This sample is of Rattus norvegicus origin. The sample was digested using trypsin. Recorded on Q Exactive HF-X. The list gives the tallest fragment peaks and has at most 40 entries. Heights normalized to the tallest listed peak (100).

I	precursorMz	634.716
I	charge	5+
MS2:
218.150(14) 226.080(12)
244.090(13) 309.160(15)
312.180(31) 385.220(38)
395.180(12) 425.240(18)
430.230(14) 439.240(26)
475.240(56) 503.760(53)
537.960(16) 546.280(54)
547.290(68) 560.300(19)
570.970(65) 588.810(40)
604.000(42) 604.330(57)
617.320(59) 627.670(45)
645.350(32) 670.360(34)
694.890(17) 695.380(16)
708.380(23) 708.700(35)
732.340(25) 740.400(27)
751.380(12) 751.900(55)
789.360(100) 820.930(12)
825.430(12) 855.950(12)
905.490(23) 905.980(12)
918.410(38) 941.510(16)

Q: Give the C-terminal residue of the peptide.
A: Arginine, symbol R.

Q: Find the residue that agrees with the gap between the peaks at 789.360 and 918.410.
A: The difference is 129.050, which corresponds to glutamate (E), residue mass 129.043.

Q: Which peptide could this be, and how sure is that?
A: RLN[Deamidated]GVQAHELGLVNHAVAQNEEGDAAYHR
Probability: 95%

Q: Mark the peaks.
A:
mz,ion
309.16,y5++
312.18,y2
385.22,b3
395.18,y7++
430.23,b8-H2O++
439.24,b8++
475.24,y3
503.76,b9++
546.28,y4
547.29,b15+++
560.30,b10++
570.97,b16+++
588.81,b11++
604.00,b17+++
604.33,b17+++ isotope
617.32,y5
627.67,b18+++
645.35,b12++
670.36,b19+++
694.89,b13++
708.38,b20+++
732.34,y6
740.40,b7
751.38,b21+++
751.90,b14++
789.36,y7
855.95,b16++
905.49,b17++
918.41,y8